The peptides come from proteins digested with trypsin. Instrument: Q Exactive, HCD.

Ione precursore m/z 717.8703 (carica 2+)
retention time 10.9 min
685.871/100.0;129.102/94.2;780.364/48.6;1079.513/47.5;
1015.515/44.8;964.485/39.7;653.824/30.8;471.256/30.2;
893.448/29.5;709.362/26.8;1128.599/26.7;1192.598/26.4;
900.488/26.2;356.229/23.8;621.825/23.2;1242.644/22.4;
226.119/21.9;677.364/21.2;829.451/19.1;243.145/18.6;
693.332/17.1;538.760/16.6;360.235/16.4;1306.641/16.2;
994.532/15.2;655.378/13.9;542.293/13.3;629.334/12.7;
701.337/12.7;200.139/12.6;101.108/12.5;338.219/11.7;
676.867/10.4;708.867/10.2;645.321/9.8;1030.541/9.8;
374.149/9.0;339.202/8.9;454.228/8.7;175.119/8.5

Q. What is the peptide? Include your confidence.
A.
1. KNIDALSGM(ox)EGRK [very strong, 99%]

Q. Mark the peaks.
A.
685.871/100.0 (precursor-CH4SO 2+);129.102/94.2 (y(1)-H2O);780.364/48.6 (y(7));1079.513/47.5 (y(10));
1015.515/44.8 (y(10)-CH4SO);964.485/39.7 (y(9));653.824/30.8 (y(12) 2+);471.256/30.2 (b(4));
893.448/29.5 (y(8));709.362/26.8 (precursor-NH3 2+);1128.599/26.7 (y(11)-CH4SO);1192.598/26.4 (y(11));
900.488/26.2 (y(9)-CH4SO);356.229/23.8 (b(3));621.825/23.2 (y(12)-CH4SO 2+);1242.644/22.4 (y(12)-CH4SO);
226.119/21.9 (b(2)-NH3);677.364/21.2 (?);829.451/19.1 (y(8)-CH4SO);243.145/18.6 (b(2));
693.332/17.1 (y(6));538.760/16.6 (?);360.235/16.4 (y(3));1306.641/16.2 (y(12));
994.532/15.2 (?);655.378/13.9 (b(6));542.293/13.3 (b(5));629.334/12.7 (y(6)-CH4SO);
701.337/12.7 (?);200.139/12.6 (?);101.108/12.5 (a(1));338.219/11.7 (b(3)-H2O);
676.867/10.4 (?);708.867/10.2 (precursor-H2O 2+);645.321/9.8 (?);1030.541/9.8 (?);
374.149/9.0 (?);339.202/8.9 (b(3)-NH3);454.228/8.7 (b(4)-NH3);175.119/8.5 (?)